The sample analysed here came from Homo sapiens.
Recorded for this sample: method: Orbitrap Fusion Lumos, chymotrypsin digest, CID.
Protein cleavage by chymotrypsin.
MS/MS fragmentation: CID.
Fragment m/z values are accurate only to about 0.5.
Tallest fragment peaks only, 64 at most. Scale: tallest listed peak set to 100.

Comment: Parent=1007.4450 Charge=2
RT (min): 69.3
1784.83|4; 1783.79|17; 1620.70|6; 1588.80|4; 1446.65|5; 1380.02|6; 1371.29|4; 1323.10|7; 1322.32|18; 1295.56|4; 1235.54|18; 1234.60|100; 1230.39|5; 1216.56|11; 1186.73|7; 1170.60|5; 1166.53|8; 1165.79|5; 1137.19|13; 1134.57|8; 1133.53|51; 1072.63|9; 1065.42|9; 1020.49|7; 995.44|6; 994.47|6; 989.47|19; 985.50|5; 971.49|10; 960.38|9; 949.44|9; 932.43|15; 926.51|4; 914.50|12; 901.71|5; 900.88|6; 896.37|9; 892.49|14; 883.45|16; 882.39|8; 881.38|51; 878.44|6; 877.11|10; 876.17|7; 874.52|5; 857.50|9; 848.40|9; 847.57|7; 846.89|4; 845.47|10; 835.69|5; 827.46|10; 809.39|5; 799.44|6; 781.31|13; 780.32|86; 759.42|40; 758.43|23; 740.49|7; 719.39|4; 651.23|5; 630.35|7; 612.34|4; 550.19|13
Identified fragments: y5-H2O+ at 550.19 | b7+ at 719.39 | b15++ at 759.42 | y7+ at 780.32 | y7+ 13C at 781.31 | b8+ at 848.40 | y16-H2O++ at 877.11 | y8+ at 881.38 | y8+ 13C at 882.39 | b17++ at 892.49 | b9-NH3+ at 932.43 | b9+ at 949.44 | y9+ at 994.47 | b10+ at 1020.49 | y10+ at 1065.42 | b11+ at 1133.53 | b11+ 13C at 1134.57 | y11+ at 1166.53 | b12-H2O+ at 1216.56 | b12+ at 1234.60 | b12+ 13C at 1235.54 | y12+ at 1295.56 | b14+ at 1446.65 | b16+ at 1620.70 | b17+ at 1783.79 | b17+ 13C at 1784.83
Proposed peptide: GGETKM(ox)VETALTPDACYPD
Certainty: confident, 99%
Modifications: oxidation on M6
Elemental formula: C84H132N20O33S2
Error: +2.4 ppm
Share of listed intensity explained: 63%
Bonds covered: 10 of 18
Protein match: Immunoglobulin J chain (JCHAIN, P01591)
Location: 141-159
Protein's organism: Homo sapiens
Measured neutral mass: 2012.875 Da
Residues whose order the peaks leave open: G1-V7, P13-D14, P18-D19